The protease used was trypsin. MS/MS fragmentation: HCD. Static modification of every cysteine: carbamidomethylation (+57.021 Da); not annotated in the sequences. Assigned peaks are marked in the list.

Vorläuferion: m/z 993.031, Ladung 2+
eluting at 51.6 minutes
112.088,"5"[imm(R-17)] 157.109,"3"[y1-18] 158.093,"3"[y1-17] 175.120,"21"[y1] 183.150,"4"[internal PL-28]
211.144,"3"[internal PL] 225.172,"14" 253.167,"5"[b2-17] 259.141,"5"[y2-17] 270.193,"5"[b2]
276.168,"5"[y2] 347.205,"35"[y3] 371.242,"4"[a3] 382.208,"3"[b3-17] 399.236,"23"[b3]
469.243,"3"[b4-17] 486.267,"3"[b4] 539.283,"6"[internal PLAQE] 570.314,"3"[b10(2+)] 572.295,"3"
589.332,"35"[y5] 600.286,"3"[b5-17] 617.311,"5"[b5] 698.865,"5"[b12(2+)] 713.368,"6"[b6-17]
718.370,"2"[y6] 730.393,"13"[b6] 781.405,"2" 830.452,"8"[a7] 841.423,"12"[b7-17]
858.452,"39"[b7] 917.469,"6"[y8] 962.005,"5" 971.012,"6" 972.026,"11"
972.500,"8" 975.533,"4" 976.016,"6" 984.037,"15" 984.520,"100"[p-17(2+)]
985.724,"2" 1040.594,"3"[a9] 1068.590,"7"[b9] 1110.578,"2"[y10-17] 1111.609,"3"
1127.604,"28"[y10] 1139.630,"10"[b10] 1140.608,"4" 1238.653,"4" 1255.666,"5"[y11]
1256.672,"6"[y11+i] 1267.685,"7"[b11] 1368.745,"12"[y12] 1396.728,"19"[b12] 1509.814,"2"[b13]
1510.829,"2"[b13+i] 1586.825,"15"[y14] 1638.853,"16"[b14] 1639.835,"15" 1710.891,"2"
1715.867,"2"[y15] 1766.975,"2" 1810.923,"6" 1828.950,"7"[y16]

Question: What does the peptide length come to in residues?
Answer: It has 17 residues.

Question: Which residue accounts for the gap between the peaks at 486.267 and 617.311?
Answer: That is a gap of 131.044, so it matches methionine (M) (residue mass 131.040).

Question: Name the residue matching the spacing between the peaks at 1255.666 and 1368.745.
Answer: It works out to 113.079, which fits leucine or isoleucine (L/I) (residue mass 113.084).

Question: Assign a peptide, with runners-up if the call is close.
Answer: RLESMLQPLAQELEATR
Chance of being right: 99%
Other candidates: none in contention

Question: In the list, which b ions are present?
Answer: b2, b3, b4, b5, b6, b7, b9, b10, b11, b12, b13 and b14.

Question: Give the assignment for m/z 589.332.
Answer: The ion observed at m/z 589.332 is y5. It represents the last 5 residues (LEATR), charge 1+.

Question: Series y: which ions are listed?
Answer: y1, y2, y3, y5, y6, y8, y10, y11, y12, y14, y15 and y16.

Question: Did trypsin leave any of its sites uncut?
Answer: The count is 1, after R1.